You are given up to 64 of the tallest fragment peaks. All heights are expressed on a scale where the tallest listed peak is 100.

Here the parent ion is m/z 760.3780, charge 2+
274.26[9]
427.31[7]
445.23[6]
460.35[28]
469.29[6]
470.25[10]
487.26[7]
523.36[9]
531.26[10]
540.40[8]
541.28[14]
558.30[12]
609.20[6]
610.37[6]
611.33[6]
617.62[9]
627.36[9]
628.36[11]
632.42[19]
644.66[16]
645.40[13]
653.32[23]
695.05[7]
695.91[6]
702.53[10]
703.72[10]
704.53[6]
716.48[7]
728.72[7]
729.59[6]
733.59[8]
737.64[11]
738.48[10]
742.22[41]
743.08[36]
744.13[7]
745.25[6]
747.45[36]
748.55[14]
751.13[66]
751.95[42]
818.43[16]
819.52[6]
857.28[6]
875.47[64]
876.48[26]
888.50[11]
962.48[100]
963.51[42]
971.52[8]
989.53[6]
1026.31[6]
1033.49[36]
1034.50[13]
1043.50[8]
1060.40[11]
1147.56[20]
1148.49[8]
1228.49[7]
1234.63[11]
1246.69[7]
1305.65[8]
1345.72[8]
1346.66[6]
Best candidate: ITASNASGADTAWVR
Conf.: 99%
Modifications: none | Theoretical neutral mass: 1518.7427 Da | Precursor mass error: -0.8 ppm | Intensity explained: 71% | Bonds covered: 13 of 14 | Stretches of unproven order: I1-T2
Peaks accounted for:
m/z 962.48: y9
m/z 751.13: parent-18(2+)
m/z 875.47: y8
m/z 963.51: y9 13C
m/z 747.45: y6
m/z 1033.49: y10
m/z 460.35: y3
m/z 876.48: y8 13C
m/z 653.32: y13(2+)
m/z 1147.56: y11
m/z 632.42: y5
m/z 818.43: y7
m/z 748.55: y6 13C
m/z 541.28: b6-17
m/z 645.40: b7
m/z 1034.50: y10 13C
m/z 558.30: b6
m/z 1234.63: y12
m/z 1060.40: b12
m/z 888.50: b10
m/z 628.36: b7-17
m/z 531.26: y4
m/z 470.25: b5-17
m/z 627.36: b7-18
m/z 274.26: y2
m/z 1148.49: y11 13C
m/z 540.40: b6-18
m/z 971.52: b11-18
m/z 1305.65: y13
m/z 1345.72: b14
m/z 1043.50: b12-17
m/z 487.26: b5
m/z 1246.69: b13
m/z 1228.49: b13-18
m/z 1346.66: b14 13C
m/z 989.53: b11
m/z 819.52: y7 13C
m/z 469.29: b5-18

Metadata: Organisms in this study: Bathymodiolus thermophilus and Bathymodiolus azoricus. Conditions of this sample: material: gill tissue. The enzyme used for digestion was trypsin. Fragment m/z values are accurate only to about 0.5.